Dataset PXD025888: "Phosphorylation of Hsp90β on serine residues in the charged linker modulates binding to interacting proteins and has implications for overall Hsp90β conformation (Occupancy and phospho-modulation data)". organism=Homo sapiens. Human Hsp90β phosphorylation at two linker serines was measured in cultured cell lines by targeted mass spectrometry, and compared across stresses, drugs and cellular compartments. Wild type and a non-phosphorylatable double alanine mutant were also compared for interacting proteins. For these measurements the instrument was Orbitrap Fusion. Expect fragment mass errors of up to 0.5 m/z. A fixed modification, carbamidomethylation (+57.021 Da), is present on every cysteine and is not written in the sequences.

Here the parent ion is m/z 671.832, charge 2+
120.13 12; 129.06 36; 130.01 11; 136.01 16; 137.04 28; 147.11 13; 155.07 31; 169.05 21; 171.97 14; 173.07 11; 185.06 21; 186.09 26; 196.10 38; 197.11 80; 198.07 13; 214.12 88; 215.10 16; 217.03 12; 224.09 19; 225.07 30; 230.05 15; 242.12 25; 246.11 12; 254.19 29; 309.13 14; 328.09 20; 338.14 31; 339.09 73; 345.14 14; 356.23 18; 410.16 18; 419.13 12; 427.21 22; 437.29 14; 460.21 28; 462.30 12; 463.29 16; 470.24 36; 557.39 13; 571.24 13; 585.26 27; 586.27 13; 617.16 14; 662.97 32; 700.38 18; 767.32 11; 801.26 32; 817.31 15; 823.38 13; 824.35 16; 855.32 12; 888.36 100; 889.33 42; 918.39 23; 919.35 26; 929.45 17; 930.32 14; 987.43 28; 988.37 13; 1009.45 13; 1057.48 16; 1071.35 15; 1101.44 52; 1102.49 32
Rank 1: QINVSTDDSEVK(+8)
Assignment confidence: 99%
Monoisotopic mass: 1341.6503 Da; Explained intensity: 56%; Backbone bonds with an ion: 9 of 11; From protein: U4/U6 small nuclear ribonucleoprotein Prp4 (PRPF4, O43172); Position in protein: 98-109; Residues whose order the peaks leave open: Q1-I2, S9-E10
Peak annotations:
| m/z | ion |
|---|---|
| 155.07 | y1 |
| 254.19 | y2 |
| 470.24 | y4 |
| 585.26 | y5 |
| 700.38 | y6 |
| 801.26 | y7 |
| 888.36 | y8 |
| 987.43 | y9 |
| 1101.44 | y10 |
| 242.12 | b2 |
| 356.23 | b3 |
| 137.04 | y1-H2O |
| 224.09 | b2-H2O |
| 225.07 | b2-NH3 |
| 338.14 | b3-H2O |
| 339.09 | b3-NH3 |
| 437.29 | b4-H2O |
| 855.32 | b8-H2O |
| 1071.35 | b10-H2O |
| 214.12 | a2 |
| 328.09 | a3 |
| 427.21 | a4 |
| 662.97 | parent-H2O++ |
| 586.27 | y5 13C |
| 889.33 | y8 13C |
| 988.37 | y9 13C |
| 1102.49 | y10 13C |